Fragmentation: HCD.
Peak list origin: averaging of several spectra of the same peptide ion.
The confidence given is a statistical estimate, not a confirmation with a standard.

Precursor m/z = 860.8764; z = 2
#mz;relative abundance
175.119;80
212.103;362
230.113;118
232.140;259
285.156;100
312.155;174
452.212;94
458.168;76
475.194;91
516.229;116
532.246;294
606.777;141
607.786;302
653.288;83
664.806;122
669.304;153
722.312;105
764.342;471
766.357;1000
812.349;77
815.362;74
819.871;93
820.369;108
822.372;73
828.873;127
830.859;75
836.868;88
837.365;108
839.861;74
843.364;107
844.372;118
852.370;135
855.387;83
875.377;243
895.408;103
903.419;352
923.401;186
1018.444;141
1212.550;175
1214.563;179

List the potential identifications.
GTAM[Oxidation]N[Oxidation]PVDHPHGGGEGR
Probability: 99%

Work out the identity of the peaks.
* 175.12 = y1
* 212.10 = b3-H2O
* 230.11 = b3
* 232.14 = y2
* 312.16 = internal-PVD
* 452.21 = y9++
* 532.25 = y6
* 607.79 = y12++
* 669.30 = y7
* 766.36 = y8
* 828.87 = p-CH4SO++
* 852.37 = p-NH3++
* 903.42 = y9
* 1018.44 = y10
* 1214.56 = y12

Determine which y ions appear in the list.
y1, y2, y6, y7, y8, y9, y10 and y12.

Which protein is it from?
Large ribosomal subunit protein uL2 (rplB, P60422), residues 222 to 238.